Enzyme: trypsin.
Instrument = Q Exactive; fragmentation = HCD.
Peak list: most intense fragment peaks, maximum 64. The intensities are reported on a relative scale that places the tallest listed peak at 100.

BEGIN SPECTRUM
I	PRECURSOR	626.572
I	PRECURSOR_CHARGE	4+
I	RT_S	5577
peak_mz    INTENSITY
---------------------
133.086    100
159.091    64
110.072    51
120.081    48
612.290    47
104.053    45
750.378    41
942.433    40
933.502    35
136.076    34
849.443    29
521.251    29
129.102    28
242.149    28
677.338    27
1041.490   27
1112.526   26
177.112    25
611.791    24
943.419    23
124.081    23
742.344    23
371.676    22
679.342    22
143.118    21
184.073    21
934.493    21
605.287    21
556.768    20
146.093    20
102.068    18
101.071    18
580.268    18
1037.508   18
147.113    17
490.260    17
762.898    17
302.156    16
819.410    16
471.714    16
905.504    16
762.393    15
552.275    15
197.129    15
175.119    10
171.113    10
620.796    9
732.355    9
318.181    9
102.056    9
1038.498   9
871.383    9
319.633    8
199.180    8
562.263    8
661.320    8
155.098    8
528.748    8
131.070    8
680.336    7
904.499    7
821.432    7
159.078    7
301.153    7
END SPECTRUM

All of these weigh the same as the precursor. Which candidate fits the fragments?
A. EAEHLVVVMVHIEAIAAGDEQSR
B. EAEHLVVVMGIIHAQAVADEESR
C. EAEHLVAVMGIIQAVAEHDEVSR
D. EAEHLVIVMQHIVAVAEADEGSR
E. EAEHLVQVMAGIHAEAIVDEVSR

C
Matched b and y ions by option: 3 for A, 3 for B, 21 for C, 5 for D and 6 for E.

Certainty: confident
Ion assignments:
110.07 immonium H
612.29 y11-NH3++
104.05 immonium M
750.38 b7+
942.43 y8+
849.44 b8+
521.25 y9++
242.15 int. IQ
677.34 y12++
1041.49 y9+
1112.53 y10+
611.79 y11-H2O++
742.34 y6+
371.68 y6++
679.34 b6+
143.12 int. VA-CO
605.29 y5+
556.77 y10++
101.07 immonium Q
580.27 b5+
1037.51 b10+
490.26 y4+
762.90 y14++ 13C
819.41 y15-NH3++
471.71 y8++
762.39 y14++
552.28 y15+++
175.12 y1+
171.11 int. VA
620.80 y11++
732.36 b7-H2O+
102.06 a1+
871.38 y7+
562.26 b5-H2O+
661.32 b6-H2O+